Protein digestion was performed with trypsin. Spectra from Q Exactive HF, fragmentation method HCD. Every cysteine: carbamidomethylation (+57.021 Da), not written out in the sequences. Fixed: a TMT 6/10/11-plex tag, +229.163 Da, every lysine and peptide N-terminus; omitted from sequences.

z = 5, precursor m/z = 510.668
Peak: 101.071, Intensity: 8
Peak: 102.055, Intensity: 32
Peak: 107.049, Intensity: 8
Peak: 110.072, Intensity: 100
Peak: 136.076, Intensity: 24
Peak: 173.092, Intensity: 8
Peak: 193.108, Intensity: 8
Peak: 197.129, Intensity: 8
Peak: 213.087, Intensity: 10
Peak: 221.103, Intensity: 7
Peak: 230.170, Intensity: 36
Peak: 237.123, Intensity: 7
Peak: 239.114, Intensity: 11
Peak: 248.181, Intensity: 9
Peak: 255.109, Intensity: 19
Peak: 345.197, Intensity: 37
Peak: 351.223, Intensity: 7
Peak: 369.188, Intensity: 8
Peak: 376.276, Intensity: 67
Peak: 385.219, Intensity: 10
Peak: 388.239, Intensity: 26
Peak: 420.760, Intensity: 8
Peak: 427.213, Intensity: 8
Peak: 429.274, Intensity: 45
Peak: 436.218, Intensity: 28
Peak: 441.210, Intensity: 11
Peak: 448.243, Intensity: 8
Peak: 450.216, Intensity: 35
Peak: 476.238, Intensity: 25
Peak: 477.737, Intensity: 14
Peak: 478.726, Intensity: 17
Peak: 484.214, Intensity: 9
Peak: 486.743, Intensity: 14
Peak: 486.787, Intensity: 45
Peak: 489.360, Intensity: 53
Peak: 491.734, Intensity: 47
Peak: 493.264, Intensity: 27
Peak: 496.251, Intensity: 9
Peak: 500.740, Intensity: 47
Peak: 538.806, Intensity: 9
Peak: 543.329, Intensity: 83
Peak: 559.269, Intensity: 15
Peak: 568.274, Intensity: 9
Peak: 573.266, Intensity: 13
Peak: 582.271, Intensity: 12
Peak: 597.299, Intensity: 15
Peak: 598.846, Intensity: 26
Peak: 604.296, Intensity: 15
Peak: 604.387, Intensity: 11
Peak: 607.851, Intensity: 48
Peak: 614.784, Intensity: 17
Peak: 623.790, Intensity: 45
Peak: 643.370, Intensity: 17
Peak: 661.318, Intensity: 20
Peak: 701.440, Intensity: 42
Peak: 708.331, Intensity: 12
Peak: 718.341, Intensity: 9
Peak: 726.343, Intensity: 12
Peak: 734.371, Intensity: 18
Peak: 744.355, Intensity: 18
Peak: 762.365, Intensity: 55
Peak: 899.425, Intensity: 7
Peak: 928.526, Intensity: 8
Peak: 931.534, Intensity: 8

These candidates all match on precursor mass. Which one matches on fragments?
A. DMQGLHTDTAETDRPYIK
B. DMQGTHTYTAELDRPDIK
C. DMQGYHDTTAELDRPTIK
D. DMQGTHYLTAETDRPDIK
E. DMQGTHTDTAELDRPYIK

B
Matched ions (b and y): 7 for A, 19 for B, 6 for C, 14 for D and 10 for E.

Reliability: confident, 99%
Matched peaks:
101.071,imm. Q
102.055,imm. E
110.072,imm. H
136.076,imm. Y
173.092,int TA
213.087,int PD
221.103,int TH-H2O
230.170,cleaved tag
239.114,int TH
345.197,b1
351.223,y4++
369.188,int DRP
376.276,y1
385.219,int LDR
420.760,y5-NH3++
429.274,y5++
441.210,b6-H2O++
448.243,a2
450.216,b6++
476.238,b2
484.214,int DRPD
486.787,y6++
489.360,y2
491.734,b7-H2O++
500.740,b7++
543.329,y7++
573.266,b8-H2O++
582.271,b8++
598.846,y8-H2O++
604.296,b3
604.387,y3
607.851,y8++
623.790,b9-H2O++
643.370,y9++
661.318,b4
701.440,y4
734.371,a5
744.355,b5-H2O
762.365,b5
899.425,b6